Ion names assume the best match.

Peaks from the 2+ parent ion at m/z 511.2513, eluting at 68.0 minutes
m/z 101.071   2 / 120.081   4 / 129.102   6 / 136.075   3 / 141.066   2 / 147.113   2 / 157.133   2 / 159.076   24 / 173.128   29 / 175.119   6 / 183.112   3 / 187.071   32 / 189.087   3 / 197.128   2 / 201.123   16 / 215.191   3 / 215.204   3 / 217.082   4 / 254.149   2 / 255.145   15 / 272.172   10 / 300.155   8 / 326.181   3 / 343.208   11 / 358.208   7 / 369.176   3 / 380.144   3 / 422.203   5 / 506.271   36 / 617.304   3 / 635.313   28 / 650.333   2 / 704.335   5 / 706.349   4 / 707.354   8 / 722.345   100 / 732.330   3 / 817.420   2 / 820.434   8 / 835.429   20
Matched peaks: no ion series assigned
Putative peptide: unassigned

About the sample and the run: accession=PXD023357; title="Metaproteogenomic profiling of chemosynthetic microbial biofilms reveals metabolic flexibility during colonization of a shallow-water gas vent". Experimental condition: organism: microbial mat metagenome (Epsilon- and Gammaproteobacteria); material: filamentous microbial biofilm; setting: shallow-water marine gas vent, about 3 m depth; extract: total protein, Laemmli buffer and urea, in-gel trypsin digest; method: label-free nanoLC-MS/MS, C18, Q Exactive HF, data-dependent acquisition. The peptides come from proteins digested with trypsin.